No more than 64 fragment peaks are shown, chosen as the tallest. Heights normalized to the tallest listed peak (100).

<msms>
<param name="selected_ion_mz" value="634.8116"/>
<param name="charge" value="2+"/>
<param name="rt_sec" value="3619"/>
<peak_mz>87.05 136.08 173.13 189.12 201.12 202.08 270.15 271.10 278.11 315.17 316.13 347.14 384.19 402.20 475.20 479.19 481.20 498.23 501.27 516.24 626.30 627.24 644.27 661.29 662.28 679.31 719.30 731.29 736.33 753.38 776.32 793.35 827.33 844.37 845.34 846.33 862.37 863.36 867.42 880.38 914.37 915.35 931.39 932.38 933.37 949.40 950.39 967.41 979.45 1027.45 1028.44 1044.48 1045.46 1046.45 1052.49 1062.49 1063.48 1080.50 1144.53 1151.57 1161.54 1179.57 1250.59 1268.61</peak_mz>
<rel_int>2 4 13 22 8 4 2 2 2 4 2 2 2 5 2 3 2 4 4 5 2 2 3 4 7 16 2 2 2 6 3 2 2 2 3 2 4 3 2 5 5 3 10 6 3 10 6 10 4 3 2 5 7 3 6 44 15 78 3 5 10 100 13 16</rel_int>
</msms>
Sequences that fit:
1) SLNSNYGGSSLVA: 99%
Modified residues: none
Formula: C53H85N15O21
Calculated mass: 1267.6044 Da
Precursor mass error: +3.3 ppm
Bonds covered: 11 of 12
From protein: Transcription factor 12 (TCF12, Q99081)
Protein positions: 446-458
Protein's organism: Homo sapiens
Order not shown by the fragments: S1-L2
Peak assignments: 1179.57 -> b12; 1080.50 -> b11; 1062.49 -> b11-H2O; 189.12 -> y2; 679.31 -> b6; 1268.61 -> precursor; 1063.48 -> b11-NH3; 173.13 -> a2; 949.40 -> b10-H2O; 967.41 -> b10; 201.12 -> b2; 662.28 -> b6-NH3; 950.39 -> b10-NH3; 753.38 -> y8; 1151.57 -> a12; 880.38 -> b9; 516.24 -> b5; 402.20 -> b4; 202.08 -> internal NS; 862.37 -> b9-H2O; 498.23 -> b5-H2O; 136.08 -> Imm-Y; 661.29 -> b6-H2O; 315.17 -> b3; 776.32 -> b8-NH3; 863.36 -> b9-NH3; 479.19 -> internal NSNY; 384.19 -> b4-H2O; 867.42 -> y9; 87.05 -> Imm-N; 278.11 -> internal NY; 316.13 -> internal NSN; 719.30 -> b7-NH3; 793.35 -> b8; 736.33 -> b7; 626.30 -> precursor-NH3++

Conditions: The specimen is from Homo sapiens. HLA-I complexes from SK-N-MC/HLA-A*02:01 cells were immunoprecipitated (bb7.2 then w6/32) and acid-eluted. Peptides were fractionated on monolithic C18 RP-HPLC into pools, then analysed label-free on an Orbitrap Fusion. The sample: run type: fraction series; strain: SK-N-MC expressing HLA-A*02:01; material: cells; health: Ewing sarcoma; treatment: untreated; extract: HLA class I peptides (bb7.2 immunoprecipitation); fraction: 6. Protease digestion: not performed. Spectra were acquired on Orbitrap Fusion.